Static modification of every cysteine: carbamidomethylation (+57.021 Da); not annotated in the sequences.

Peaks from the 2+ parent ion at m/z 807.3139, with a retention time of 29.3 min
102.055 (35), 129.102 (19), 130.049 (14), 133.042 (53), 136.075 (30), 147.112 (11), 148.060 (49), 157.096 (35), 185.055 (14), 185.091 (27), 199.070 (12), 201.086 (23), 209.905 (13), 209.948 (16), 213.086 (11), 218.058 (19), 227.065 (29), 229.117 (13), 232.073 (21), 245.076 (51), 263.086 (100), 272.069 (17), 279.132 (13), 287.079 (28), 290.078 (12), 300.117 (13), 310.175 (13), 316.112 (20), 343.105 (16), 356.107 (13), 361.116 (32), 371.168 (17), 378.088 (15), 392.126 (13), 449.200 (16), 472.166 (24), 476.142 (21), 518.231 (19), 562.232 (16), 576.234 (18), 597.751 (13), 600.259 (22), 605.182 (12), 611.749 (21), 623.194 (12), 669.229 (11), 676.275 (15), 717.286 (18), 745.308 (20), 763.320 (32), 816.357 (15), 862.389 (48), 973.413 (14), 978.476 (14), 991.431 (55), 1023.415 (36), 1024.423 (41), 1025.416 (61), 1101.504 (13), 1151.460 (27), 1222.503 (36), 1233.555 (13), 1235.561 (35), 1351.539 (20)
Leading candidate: SPDGDKYVECAEDE
How sure: high
Modified residues: only the fixed ones
Calculated mass: 1612.6199 Da
Backbone bonds with an ion: 11 of 13
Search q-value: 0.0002
Protein match: Myotrophin-like (LOC116307112, A0A6P8J7P5)
Residues whose order the peaks leave open: S1-P2, G4-D5
Fragment ions: 102.06 imm E, 130.05 y(1)-H2O, 133.04 imm C(cam), 136.08 imm Y, 148.06 y(1), 157.10 a(2), 185.09 b(2), 201.09 internal AE, 213.09 internal PD, 229.12 internal VE, 232.07 internal CA, 245.08 y(2)-H2O, 263.09 y(2), 272.07 internal EC-H2O, 290.08 internal EC, 300.12 b(3), 316.11 internal AED, 343.11 internal ECA-H2O, 361.12 internal ECA, 392.13 y(3), 472.17 b(5), 476.14 internal CAED, 576.23 b(10)^2, 600.26 b(6), 605.18 y(5)-H2O, 611.75 b(11)^2, 623.19 y(5), 676.28 b(12)^2, 745.31 b(7)-H2O, 763.32 b(7), 862.39 b(8), 973.41 b(9)-H2O, 991.43 b(9), 1151.46 b(10), 1222.50 b(11), 1351.54 b(12)

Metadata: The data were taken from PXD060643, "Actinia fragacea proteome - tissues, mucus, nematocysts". This sample is of Actinia fragacea origin. Digestion of the proteins employed trypsin. Acquired on Q Exactive HF.